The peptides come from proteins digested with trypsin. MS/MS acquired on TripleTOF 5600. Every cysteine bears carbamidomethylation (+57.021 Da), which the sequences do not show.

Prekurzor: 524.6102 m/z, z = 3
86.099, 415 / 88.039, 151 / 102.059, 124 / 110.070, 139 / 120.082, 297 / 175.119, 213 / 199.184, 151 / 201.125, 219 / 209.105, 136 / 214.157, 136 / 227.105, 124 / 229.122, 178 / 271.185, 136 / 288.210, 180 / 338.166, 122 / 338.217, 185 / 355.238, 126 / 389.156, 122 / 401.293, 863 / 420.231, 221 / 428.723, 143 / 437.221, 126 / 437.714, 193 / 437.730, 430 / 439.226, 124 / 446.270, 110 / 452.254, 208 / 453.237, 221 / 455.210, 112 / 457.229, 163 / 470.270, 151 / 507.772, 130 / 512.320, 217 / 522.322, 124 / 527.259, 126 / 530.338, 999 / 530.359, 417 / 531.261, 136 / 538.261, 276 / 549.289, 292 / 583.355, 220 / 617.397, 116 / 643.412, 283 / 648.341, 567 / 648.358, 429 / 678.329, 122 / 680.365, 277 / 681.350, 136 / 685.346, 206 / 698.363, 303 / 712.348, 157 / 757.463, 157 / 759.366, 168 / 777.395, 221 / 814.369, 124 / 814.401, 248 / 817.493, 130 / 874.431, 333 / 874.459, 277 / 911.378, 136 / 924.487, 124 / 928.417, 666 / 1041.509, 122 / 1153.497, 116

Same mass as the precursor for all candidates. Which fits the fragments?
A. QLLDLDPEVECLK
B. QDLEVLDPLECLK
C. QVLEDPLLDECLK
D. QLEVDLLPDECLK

The answer is QLLDLDPEVECLK, option A. Count the b and y ions that match: 9 for A, 4 for B, 3 for C and 5 for D.

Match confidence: 0.99
Fragment assignments:
420.231  y_3
648.341  y_5
777.395  y_6
874.431  y_7
437.714  y_7++
355.238  b_3
470.270  b_4
583.355  b_5
698.363  b_6
924.487  b_8
531.261  y_4-H2O
759.366  y_6-H2O
428.723  y_7-H2O++
338.217  b_3-NH3
452.254  b_4-H2O
453.237  b_4-NH3
680.365  b_6-H2O
681.350  b_6-NH3
214.157  a_2
457.229  internal LDLD
86.099  immonium L/I
88.039  immonium D